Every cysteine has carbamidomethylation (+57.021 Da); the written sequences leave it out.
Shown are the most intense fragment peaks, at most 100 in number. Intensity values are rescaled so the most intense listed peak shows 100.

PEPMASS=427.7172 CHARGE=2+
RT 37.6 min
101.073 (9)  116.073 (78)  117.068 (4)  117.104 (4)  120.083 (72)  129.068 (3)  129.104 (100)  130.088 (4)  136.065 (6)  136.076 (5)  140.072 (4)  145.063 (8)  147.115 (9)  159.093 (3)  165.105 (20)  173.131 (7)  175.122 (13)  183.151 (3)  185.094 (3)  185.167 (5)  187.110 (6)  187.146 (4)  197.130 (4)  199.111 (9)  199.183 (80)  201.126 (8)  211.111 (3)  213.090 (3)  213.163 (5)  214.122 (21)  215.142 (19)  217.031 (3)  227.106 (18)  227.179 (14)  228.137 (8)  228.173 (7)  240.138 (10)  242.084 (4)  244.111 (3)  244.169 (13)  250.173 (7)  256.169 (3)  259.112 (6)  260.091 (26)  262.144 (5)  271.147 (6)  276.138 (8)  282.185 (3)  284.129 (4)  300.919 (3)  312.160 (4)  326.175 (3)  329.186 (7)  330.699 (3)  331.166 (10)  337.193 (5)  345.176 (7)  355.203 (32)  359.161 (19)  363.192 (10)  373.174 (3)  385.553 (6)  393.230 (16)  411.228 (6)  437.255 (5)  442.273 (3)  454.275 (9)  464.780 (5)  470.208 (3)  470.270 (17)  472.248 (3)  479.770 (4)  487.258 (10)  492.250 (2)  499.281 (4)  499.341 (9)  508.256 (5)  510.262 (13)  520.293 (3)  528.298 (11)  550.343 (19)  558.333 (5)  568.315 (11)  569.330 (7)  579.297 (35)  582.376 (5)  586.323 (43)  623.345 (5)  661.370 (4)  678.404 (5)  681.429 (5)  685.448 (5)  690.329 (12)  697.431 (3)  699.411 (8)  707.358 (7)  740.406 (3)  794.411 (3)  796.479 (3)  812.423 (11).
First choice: FQADFAR
Reliability: 0.99
Modifications: none
Formula: C39H55N11O11
Precursor mass error: +13.6 ppm
Matched intensity: 17%
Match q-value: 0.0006
Precursor neutral mass: 853.420 Da
Stretches of unproven order: F5-A6
Interpreted peaks:
* 101.073 = imm Q
* 120.083 = imm F
* 175.122 = y1
* 259.112 = b2-NH3
* 276.138 = b2
* 345.176 = y6-H2O^2
* 393.230 = y3
* 508.256 = y4
* 579.297 = y5
* 690.329 = y6-NH3
* 707.358 = y6

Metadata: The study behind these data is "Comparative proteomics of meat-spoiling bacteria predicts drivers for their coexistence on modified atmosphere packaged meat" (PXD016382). The protease here was trypsin. Fragmentation by HCD; spectra measured on Q Exactive HF-X.